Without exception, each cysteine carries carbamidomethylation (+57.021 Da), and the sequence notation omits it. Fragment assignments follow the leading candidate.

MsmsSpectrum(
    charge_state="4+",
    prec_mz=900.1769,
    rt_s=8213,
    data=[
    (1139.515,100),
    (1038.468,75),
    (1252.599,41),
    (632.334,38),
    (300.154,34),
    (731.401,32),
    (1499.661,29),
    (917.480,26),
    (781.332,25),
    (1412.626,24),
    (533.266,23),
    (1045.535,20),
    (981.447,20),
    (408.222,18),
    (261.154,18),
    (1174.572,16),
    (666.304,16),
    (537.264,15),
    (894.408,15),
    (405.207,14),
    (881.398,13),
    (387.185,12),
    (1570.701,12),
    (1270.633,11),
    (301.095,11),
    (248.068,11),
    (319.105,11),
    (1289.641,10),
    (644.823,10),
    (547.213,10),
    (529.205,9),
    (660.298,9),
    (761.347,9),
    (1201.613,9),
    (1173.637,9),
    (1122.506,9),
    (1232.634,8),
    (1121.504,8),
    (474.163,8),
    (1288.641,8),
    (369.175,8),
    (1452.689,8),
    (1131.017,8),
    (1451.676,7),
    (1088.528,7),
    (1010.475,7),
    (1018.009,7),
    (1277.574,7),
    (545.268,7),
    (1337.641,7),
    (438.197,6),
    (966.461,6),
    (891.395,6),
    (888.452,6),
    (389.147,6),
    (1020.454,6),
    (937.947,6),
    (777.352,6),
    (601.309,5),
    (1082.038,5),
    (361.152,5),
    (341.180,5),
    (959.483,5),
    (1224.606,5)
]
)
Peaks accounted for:
389.147 → int CDL
405.207 → y3
474.163 → int PTCD
533.266 → y4
601.309 → b11^2
632.334 → y5
644.823 → b12^2
731.401 → y6
881.398 → b16^2
888.452 → b8
894.408 → b24^3
917.480 → y7
937.947 → b17^2
959.483 → b9
966.461 → b18^2
1045.535 → y8
1088.528 → b10
1122.506 → b21-17^2
1131.017 → b21^2
1174.572 → y9
1201.613 → b11
1270.633 → b12-18
1288.641 → b12
1289.641 → b12 iso1
1337.641 → y10
1451.676 → y11
1452.689 → y11 iso1
Candidates, best first:
1) IMNAIHAHAELSPTCDLGSQNYEQWVVQTER, 0.99
Molecular formula: C154H237N45O51S2; Theoretical neutral mass: 3596.6777 Da; Bonds covered: 17 of 30; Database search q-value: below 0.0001; Organism: Sparus aurata; Precursor neutral mass: 3596.678 Da

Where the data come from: Sample from Sparus aurata. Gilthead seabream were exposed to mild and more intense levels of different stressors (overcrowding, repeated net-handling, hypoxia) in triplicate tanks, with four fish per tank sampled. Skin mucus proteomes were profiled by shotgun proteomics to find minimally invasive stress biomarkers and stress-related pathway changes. Sample conditions: material: skin mucus; treatment: hypoxia. The digesting enzyme was trypsin. The instrument in this experiment was Q Exactive.